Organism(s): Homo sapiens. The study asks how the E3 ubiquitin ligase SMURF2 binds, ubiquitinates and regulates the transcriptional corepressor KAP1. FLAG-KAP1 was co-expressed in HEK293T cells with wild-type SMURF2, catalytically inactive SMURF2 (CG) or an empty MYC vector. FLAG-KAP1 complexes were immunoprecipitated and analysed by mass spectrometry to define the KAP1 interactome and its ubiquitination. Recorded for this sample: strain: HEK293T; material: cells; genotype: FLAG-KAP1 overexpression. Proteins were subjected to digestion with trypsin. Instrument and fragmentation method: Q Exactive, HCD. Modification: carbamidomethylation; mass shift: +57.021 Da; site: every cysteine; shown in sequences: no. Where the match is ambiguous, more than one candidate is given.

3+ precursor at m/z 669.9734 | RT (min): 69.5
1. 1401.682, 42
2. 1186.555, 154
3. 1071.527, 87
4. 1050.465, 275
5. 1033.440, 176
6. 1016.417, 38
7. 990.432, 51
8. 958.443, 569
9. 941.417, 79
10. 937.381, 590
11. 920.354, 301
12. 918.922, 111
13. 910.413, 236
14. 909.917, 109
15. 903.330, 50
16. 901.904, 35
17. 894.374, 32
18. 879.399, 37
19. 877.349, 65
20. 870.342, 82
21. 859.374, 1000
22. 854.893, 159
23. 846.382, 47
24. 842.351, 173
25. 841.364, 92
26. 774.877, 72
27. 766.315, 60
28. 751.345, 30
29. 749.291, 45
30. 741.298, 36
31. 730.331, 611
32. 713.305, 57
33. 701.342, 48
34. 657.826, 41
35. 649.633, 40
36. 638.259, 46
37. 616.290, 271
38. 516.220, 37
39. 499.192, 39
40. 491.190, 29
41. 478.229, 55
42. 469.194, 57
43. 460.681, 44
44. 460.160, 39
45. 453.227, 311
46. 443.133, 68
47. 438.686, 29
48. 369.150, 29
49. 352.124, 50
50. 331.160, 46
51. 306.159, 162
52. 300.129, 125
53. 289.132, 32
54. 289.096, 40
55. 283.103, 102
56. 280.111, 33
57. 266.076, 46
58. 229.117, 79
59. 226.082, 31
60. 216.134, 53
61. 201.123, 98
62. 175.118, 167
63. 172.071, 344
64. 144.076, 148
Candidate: (+43.01)-QQCFSKDIVENYFMR - good, 85% / something else - speculative, 15%
Mods: carbamylation on the N-terminus; Molecular formula: C87H130N24O27S2; Matched intensity: 88%; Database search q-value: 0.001; Source protein: Transcription intermediary factor 1-beta (TRIM28, Q13263); Position in protein: 122-136; Taxon: Homo sapiens
Identified fragments: a1 = 144.076; b1 = 172.071; y1 = 175.118; internal DI-CO = 201.123; internal SK = 216.134; internal DI = 229.117; b2-NH3 = 283.103; internal QC = 289.096; y2-NH3 = 289.132; b2 = 300.129; y2 = 306.159; internal SKD = 331.160; b3-NH3 = 443.133; y3 = 453.227; b3 = 460.160; b7-NH3 2+ = 460.681; b7 2+ = 469.194; internal FSKD = 478.229; y4 = 616.290; y10 2+ = 657.826; y11 2+ = 701.342; y5-NH3 = 713.305; y5 = 730.331; y12 2+ = 774.877; y6-H2O = 841.364; y6-NH3 = 842.351; y13-NH3 2+ = 846.382; y13 2+ = 854.893; y6 = 859.374; y14-H2O 2+ = 909.917; y14-NH3 2+ = 910.413; y14 2+ = 918.922; b7-NH3 = 920.354; b7 = 937.381; y7-NH3 = 941.417; y7 = 958.443; b8-NH3 = 1033.440; b8 = 1050.465; y8 = 1071.527; y9 = 1186.555; y11 = 1401.682